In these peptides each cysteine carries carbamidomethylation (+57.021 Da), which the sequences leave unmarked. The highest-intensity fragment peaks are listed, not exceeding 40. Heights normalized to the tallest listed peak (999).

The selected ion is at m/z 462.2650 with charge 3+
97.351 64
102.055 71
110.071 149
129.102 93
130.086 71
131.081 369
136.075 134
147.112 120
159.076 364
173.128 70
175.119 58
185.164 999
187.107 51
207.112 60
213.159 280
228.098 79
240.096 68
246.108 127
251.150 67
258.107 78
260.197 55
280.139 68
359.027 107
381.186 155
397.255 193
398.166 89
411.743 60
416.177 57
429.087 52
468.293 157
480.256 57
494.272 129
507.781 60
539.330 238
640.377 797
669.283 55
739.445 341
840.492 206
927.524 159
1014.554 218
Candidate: LVSASSTVTAAHIK - 99%
Modified residues: none | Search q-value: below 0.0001 | Measured neutral mass: 1383.773 Da | Order not shown by the fragments: L1-V2, S3-A4
Annotated peaks:
147.112	y1
260.197	y2
397.255	y3
468.293	y4
539.330	y5
640.377	y6
739.445	y7
840.492	y8
927.524	y9
1014.554	y10
507.781	y10++
213.159	b2
129.102	y1-H2O
130.086	y1-NH3
411.743	y8-H2O++
185.164	a2
131.081	int. SA-CO
159.076	int. SA
187.107	int. VS
228.098	int. SAS-H2O
246.108	int. SAS
251.150	int. HI
280.139	int. AAH
381.186	int. TAAH
110.071	imm H

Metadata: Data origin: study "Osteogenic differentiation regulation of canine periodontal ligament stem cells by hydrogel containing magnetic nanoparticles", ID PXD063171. The biological material was derived from Canis lupus lupus. Sample conditions: material: periodontal ligament stem cells. Proteolysis was carried out with trypsin. Spectra were acquired on Q Exactive.